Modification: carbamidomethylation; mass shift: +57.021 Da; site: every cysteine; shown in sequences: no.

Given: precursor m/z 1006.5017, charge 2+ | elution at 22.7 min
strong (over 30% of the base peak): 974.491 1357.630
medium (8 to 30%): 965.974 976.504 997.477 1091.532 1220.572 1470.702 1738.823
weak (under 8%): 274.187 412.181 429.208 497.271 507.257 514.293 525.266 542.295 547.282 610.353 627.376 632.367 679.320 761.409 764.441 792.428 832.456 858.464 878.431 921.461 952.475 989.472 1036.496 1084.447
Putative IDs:
1. LGSGNLIHEDGSATLSADVR - 99%
PTMs: none; Elemental formula: C83H138N26O32; Monoisotopic mass: 2010.9970 Da; Error: -4.1 ppm; Cleavages seen: 10 of 19; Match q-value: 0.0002
Fragment annotation: y(2) (274.187), b(5)-NH3 (412.181), b(5) (429.208), a(6) (514.293), b(6)-NH3 (525.266), b(6) (542.295), y(5) (547.282), y(13)^2+ (679.320), y(7) (761.409), a(8) (764.441), b(8) (792.428), y(8) (832.456), y(10) (976.504), b(10) (1036.496), y(11) (1091.532), y(12) (1220.572), y(13) (1357.630), y(14) (1470.702), b(18) (1738.823)

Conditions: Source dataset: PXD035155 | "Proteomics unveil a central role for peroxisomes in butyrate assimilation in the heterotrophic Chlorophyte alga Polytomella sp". Sample species: Polytomella sp. SAG 198.80. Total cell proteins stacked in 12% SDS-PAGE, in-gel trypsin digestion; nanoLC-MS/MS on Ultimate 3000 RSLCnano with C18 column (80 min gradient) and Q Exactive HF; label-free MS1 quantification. Sample details: strain: SAG 198.80; material: cells; medium: HAP medium with acetate (1 gC/L); time: exponential growth phase. Cleavage enzyme: trypsin. MS used: Q Exactive HF.